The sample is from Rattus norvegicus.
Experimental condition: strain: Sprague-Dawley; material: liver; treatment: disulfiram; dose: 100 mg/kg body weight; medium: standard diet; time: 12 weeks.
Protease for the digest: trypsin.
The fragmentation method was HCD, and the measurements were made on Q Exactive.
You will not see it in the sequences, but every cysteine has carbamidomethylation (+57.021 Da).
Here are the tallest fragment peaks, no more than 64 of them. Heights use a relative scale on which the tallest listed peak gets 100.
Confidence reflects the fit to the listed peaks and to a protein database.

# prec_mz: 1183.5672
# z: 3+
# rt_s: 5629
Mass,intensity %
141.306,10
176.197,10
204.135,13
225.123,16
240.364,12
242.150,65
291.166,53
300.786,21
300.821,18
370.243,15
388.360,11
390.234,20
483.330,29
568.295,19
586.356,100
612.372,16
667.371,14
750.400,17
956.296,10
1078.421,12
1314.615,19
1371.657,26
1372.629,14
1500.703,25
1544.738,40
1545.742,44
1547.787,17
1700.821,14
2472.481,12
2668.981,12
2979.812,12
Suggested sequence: IQKLESDISAQTEYCHTPCTVNCNIPVVSGK (90%)
Molecular formula: C149H242N42O52S3
Mass error: +1.5 ppm
Share of listed intensity explained: 46%
Cleavages seen: 8 of 30
From protein: Fibrinogen beta chain (Fgb, P14480)
Position in protein: 197-227
Species: Rattus norvegicus
Interpreted peaks: [(204.135, "y2"), (291.166, "y3"), (390.234, "y4"), (586.356, "y6"), (242.150, "b2"), (370.243, "b3"), (483.330, "b4"), (612.372, "b5"), (225.123, "b2-NH3")]